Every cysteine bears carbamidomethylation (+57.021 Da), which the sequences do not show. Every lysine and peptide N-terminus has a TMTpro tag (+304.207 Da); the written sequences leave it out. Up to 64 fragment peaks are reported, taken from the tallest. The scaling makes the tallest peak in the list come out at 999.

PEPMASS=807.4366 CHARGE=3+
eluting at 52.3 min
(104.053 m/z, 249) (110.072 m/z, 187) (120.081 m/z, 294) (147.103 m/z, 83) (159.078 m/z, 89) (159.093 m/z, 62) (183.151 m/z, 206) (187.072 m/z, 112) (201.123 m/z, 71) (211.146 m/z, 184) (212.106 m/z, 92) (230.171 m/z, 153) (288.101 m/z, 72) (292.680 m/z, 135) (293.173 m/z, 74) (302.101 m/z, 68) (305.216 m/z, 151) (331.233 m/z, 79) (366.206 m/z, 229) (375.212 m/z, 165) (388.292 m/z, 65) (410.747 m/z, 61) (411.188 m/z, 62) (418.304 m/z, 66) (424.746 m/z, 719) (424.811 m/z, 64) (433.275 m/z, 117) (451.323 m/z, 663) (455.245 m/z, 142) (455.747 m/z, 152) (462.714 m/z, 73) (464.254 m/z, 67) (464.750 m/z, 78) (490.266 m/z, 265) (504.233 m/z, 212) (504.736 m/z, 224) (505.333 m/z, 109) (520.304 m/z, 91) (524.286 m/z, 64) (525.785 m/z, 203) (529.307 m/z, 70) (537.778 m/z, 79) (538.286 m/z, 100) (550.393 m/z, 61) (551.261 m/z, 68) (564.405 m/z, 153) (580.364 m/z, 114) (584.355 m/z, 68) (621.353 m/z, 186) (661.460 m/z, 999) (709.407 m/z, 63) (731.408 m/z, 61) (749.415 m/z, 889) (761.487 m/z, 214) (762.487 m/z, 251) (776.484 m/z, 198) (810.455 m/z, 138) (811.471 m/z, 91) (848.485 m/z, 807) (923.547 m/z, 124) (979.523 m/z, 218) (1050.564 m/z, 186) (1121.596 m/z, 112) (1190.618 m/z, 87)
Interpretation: QSTQVMAASMSAFDPLK, probability 99%
Calculated monoisotopic mass: 2419.2736 Da
Share of listed intensity explained: 53%
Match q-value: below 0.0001
Source protein: TFG protein (Tfg, Q9Z1A1)
Species: Mus musculus
Observed mass: 2419.288 Da
Order taken from the database: S9-A12
Peak annotations: y3 at 661.460, b4 at 749.415, b5 at 848.485, y1 at 451.323, immonium F at 120.081, immonium M at 104.053, b6 at 979.523, internal-PL-CO at 183.151, y4 at 776.484, b7 at 1050.564, b3 at 621.353, internal-PL at 211.146, y2 at 564.405, tag ion at 305.216, y5 at 923.547, b1 at 433.275, b8 at 1121.596, b2 at 520.304, internal-AS at 159.078, b9-H2O at 1190.618, y3²⁺ at 331.233, b4-H2O at 731.408

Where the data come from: Sample: Mus musculus. Sample details: material: medial prefrontal cortex. Protein digestion was performed with trypsin. Instrument | Orbitrap Fusion Lumos.